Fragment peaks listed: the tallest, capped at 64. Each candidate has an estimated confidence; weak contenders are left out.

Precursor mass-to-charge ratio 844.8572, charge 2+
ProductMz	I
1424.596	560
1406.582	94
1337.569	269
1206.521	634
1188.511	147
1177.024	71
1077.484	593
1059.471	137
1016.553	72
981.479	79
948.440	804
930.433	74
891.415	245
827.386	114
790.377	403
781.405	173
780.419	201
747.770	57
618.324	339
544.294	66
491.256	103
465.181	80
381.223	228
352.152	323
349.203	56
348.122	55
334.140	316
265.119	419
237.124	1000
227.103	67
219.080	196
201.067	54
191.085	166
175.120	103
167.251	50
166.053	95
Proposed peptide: TYSMEEGTGDSENLR [confident]
Mods: none
Formula: C67H105N19O30S
Calculated monoisotopic mass: 1687.6995 Da
Error: +0.2 ppm
Intensity explained: 82%
Bond coverage: 9 of 14
Protein match: Xylosyl- and glucuronyltransferase LARGE1 (LARGE1, O95461)
Location: 101-115
Neutral mass: 1687.700 Da
Explained peaks: 175.120 = y1, 191.085 = internal SM-CO, 219.080 = internal SM, 237.124 = a2, 265.119 = b2, 334.140 = b3-H2O, 348.122 = internal SME, 352.152 = b3, 465.181 = b4-H2O, 618.324 = y5, 790.377 = y7, 891.415 = y8, 930.433 = y9-H2O, 948.440 = y9, 1059.471 = y10-H2O, 1077.484 = y10, 1188.511 = y11-H2O, 1206.521 = y11, 1337.569 = y12, 1406.582 = y13-H2O, 1424.596 = y13

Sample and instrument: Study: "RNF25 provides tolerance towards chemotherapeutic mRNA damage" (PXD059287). Sample species: Homo sapiens. Experimental condition: strain: HAP1; material: cells; dose: 5 µM; time: 4 hours; extract: diGly (ubiquitin remnant) peptide enrichment. The proteins underwent trypsin digestion. Peptides were fragmented with HCD and the spectra were recorded on Q Exactive Plus.